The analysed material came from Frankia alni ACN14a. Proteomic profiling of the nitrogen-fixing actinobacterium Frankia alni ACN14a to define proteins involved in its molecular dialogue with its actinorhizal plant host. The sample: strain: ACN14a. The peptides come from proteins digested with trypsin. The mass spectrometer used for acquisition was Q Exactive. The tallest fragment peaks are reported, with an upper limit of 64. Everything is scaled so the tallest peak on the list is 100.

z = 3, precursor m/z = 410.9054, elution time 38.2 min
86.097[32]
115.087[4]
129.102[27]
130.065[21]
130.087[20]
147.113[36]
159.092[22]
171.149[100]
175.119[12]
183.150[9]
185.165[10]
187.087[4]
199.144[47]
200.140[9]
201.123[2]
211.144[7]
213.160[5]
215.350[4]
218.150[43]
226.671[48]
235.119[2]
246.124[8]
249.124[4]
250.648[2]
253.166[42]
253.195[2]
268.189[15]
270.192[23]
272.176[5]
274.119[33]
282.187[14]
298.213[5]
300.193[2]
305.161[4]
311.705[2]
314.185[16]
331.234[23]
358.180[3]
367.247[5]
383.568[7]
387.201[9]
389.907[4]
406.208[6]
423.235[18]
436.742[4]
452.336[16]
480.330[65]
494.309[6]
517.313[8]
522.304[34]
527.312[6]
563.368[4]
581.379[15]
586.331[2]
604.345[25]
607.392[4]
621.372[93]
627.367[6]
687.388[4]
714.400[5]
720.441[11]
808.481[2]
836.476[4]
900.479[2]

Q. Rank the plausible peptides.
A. LRPLM(+15.99)SWIAK (0.99)

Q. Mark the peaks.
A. 480.330 = b4, 218.150 = y2, 253.166 = b2-NH3, 147.113 = y1, 86.097 = imm. L/I, 129.102 = y1-H2O, 604.345 = y5, 331.234 = y3, 270.192 = b2, 159.092 = imm. W, 130.087 = y1-NH3, 314.185 = b5²⁺, 452.336 = a4, 175.119 = b3-H2O²⁺, 387.201 = int SWI, 200.140 = y2-H2O, 517.313 = y4, 627.367 = b5, 714.400 = b6, 367.247 = b3, 836.476 = b7-CH4SO, 687.388 = y6-CH4SO, 563.368 = b5-CH4SO, 358.180 = int PLM(+15.99), 250.648 = y4-NH3²⁺, 586.331 = y5-H2O, 900.479 = b7, 201.123 = y2-NH3
Apparently also in the isolation window: VVVVTFR (2+, m/z 410.26): 199.144 = b2, 298.213 = b3, 423.235 = y3, 522.304 = y4, 621.372 = y5, 720.441 = y6